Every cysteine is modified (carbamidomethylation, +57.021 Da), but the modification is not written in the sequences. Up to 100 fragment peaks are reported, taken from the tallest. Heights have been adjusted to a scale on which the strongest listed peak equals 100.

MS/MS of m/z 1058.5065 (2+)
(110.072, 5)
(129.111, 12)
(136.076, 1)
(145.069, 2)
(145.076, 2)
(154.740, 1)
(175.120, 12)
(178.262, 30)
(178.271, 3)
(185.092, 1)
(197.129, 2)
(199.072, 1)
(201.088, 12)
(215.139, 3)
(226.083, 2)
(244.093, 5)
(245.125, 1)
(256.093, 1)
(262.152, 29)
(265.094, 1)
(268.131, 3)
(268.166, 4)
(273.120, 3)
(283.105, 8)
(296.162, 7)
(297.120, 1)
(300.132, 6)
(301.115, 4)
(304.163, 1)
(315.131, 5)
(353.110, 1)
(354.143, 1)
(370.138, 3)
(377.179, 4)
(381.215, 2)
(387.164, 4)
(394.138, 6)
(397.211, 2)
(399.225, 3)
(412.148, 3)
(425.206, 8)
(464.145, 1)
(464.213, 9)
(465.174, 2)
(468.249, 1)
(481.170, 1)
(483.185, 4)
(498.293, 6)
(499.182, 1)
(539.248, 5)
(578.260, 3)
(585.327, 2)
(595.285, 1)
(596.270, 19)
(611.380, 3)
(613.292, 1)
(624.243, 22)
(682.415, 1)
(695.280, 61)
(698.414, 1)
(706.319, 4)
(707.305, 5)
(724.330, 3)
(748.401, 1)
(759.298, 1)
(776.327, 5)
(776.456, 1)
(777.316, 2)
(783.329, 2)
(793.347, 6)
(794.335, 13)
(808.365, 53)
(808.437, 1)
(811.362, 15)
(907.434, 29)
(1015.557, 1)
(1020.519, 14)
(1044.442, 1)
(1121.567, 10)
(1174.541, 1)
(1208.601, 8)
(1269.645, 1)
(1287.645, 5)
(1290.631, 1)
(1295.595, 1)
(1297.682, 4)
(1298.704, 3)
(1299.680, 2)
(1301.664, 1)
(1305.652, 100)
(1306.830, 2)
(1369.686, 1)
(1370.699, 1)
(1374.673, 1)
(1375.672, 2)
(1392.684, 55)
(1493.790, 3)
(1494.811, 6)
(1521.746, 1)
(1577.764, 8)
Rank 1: (-17.03)-QLAENGQSPSTLVIACSDSR
How sure: 99%
Not ruled out: none
Formula: C86H142N26O34S
Precursor error: +3.9 ppm
Explained intensity: 81%
Source protein: Carbonic anhydrase (cynT, Q2K2U0)
Residues whose order the peaks leave open: Q1-A3
Interpreted peaks: y1 at 175.120; int. SP at 185.092; a2 at 197.129; int. AE at 201.088; int. TL at 215.139; int. EN-H2O at 226.083; int. EN at 244.093; y2-NH3 at 245.125; y2 at 262.152; a3 at 268.166; int. GQS at 273.120; int. ENG-H2O at 283.105; b3 at 296.162; int. AEN-H2O at 297.120; int. NGQ at 300.132; int. ENG at 301.115; int. AEN at 315.131; y3 at 377.179; int. NGQS at 387.164; a4 at 397.211; int. PSTL at 399.225; b4 at 425.206; y4 at 464.213; int. PSTLV at 498.293; b5 at 539.248; b6-H2O at 578.260; b6 at 596.270; int. PSTLVI at 611.380; y5 at 624.243; y6 at 695.280; b7-H2O at 706.319; b7-NH3 at 707.305; b7 at 724.330; b8-H2O at 793.347; b8-NH3 at 794.335; y7 at 808.365; b8 at 811.362; y8 at 907.434; y9 at 1020.519; y10 at 1121.567; y11 at 1208.601; y12-H2O at 1287.645; b13-H2O at 1290.631; y12 at 1305.652; y13-H2O at 1374.673; y13-H2O+i at 1375.672; y13 at 1392.684; y15 at 1577.764

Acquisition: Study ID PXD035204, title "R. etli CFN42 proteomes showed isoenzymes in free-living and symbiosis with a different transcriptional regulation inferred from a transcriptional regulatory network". The sample was taken from Rhizobium etli CFN 42. Digestion of the proteins employed trypsin. Measured on LTQ (HCD).